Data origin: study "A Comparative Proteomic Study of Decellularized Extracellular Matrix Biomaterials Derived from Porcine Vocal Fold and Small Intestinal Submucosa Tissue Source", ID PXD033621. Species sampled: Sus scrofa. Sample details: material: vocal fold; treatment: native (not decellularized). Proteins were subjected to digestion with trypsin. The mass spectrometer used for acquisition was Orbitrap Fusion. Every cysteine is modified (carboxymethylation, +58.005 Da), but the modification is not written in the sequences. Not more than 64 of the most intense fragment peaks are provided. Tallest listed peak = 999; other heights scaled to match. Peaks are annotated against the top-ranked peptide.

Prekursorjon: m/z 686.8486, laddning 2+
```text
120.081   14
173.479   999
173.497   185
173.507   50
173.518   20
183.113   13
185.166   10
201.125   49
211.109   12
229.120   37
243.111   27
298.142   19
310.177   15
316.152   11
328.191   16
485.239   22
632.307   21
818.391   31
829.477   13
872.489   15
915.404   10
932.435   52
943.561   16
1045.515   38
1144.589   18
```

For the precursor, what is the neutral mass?
A neutral mass of 1371.683 Da follows from (m/z − 1.00728) × 2.

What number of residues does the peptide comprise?
Residue count: 11.

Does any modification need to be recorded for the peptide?
None.

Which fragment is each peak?
120.081 is immonium F, 201.125 is a2, 211.109 is b2-H2O, 229.120 is b2, 243.111 is y2, 310.177 is b3-H2O, 328.191 is b3, 485.239 is y4, 632.307 is y5, 818.391 is y6, 915.404 is y7-NH3, 932.435 is y7, 1045.515 is y8, 1144.589 is y9

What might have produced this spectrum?
EVVLNWFIEHS (99%)